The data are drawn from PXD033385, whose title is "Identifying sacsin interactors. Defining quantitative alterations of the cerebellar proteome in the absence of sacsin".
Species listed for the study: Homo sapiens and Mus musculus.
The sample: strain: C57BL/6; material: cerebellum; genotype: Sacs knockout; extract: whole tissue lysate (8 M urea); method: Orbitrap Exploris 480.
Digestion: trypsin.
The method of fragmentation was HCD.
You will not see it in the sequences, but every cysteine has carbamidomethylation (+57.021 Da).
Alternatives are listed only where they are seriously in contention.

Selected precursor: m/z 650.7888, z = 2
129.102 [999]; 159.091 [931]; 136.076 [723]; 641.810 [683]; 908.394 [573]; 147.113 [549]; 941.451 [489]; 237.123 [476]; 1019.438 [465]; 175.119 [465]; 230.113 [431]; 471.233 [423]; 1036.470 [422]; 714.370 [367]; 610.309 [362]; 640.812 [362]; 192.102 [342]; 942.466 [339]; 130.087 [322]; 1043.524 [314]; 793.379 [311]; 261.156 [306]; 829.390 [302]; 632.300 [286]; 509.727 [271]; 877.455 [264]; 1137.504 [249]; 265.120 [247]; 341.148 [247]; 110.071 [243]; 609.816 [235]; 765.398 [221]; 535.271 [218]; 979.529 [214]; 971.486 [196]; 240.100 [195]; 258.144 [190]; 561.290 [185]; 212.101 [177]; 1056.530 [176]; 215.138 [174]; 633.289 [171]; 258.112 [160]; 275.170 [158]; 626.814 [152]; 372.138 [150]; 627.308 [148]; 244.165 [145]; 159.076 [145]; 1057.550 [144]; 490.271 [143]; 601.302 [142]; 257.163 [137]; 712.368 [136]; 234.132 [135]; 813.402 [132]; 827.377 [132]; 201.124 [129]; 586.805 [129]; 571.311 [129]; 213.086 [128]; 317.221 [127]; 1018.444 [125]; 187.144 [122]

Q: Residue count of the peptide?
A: 11 residues.

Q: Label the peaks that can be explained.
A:
147.113	y1
317.221	y3
561.290	y5
793.379	y7
908.394	y8
1036.470	y9
1137.504	y10
265.120	b2
129.102	y1-H2O
130.087	y1-NH3
1018.444	y9-H2O
1019.438	y9-NH3
509.727	y9-H2O 2+
237.123	a2
136.076	immonium Y

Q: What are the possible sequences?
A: YTQDTMEDAVK (0.99)